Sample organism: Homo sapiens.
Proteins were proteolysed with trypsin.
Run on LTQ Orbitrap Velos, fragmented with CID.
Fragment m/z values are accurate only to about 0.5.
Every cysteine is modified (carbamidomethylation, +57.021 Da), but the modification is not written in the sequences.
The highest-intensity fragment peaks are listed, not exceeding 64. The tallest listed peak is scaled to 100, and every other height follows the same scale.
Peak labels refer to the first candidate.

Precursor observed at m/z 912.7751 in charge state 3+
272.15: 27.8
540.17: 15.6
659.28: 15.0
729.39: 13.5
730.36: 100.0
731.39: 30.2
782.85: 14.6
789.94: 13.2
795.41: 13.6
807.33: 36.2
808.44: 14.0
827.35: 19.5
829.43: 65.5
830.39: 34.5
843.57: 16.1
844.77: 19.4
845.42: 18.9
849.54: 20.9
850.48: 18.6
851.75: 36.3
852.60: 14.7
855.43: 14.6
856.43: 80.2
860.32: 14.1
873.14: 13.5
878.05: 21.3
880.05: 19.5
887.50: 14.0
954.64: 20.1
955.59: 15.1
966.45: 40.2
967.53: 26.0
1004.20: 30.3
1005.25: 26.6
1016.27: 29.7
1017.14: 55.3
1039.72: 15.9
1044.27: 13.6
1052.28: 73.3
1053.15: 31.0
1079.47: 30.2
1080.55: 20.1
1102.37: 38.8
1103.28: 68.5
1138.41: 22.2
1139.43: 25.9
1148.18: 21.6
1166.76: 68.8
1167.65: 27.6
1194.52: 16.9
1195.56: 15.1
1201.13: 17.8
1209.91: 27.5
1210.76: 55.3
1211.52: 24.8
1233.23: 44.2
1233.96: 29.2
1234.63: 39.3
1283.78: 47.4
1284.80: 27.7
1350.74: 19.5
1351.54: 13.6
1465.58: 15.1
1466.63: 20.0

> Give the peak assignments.
272.15: y2 +SR[+10.0083] | 659.28: y6 | 730.36: y7 +A | 829.43: y8 +V | 966.45: y9 +H | 1079.47: y10 +L | 1194.52: y11 +D | 1350.74: y13 +GV | 1465.58: y14 +D | 782.85: y15 2+ +V | 1052.28: y20 2+ | 1102.37: y21 2+ +T | 1166.76: y23 2+ +GA | 807.33: y24 3+ +S | 1283.78: y25 2+ +F | 856.43: y25 3+ | 880.05: y26 3+ +A | 954.64: b19 2+ | 1004.20: b20 2+ +V | 1039.72: b21 2+ +A | 1233.23: b25 2+ | 878.05: y17-H2O 2+ | 1201.13: y24-H2O 2+ | 851.75: y16 2+ or b26 3+ | 731.39: y7 isotope | 830.39: y8 isotope | 967.53: y9 isotope | 1080.55: y10 isotope | 1195.56: y11 isotope

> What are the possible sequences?
VAFSGATACVAHVDGVDLHVANTGDSR[+10.0083], secure, 99%

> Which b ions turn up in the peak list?
b19, b20, b21 and b25.